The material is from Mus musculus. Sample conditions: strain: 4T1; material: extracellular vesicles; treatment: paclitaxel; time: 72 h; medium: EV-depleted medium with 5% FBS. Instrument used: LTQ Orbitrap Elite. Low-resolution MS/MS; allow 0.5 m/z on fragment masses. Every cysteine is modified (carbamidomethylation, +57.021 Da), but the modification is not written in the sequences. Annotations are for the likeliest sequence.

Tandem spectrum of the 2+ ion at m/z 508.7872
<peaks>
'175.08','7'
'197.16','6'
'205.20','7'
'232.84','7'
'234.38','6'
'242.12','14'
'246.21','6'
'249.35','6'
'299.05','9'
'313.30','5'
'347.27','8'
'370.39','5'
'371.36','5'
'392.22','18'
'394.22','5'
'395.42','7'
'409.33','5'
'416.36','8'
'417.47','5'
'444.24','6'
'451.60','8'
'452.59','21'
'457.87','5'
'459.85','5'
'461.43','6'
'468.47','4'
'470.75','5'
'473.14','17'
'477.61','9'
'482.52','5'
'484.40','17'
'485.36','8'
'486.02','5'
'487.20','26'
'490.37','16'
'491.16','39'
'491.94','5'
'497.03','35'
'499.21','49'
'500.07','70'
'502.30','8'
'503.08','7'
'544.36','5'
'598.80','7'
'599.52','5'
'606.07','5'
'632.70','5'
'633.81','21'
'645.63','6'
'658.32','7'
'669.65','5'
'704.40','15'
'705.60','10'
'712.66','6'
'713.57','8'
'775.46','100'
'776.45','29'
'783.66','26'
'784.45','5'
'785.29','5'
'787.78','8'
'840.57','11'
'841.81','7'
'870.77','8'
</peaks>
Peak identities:
  775.46 y7
  500.07 precursor-H2O++
  776.45 y7 13C
  452.59 y8++
  473.14 y4
  704.40 y6
  242.12 b2
  175.08 y1
  658.32 b6
  246.21 y2
  313.30 b3
  544.36 b5
Ranking:
- LKAACNLAR (very strong, 99%)
Modifications: only the fixed ones
Monoisotopic mass: 1015.5597 Da
Explained intensity: 36%
Species: Mus musculus
Observed mass: 1015.560 Da
Order not fixed by the main ion series: A4-C5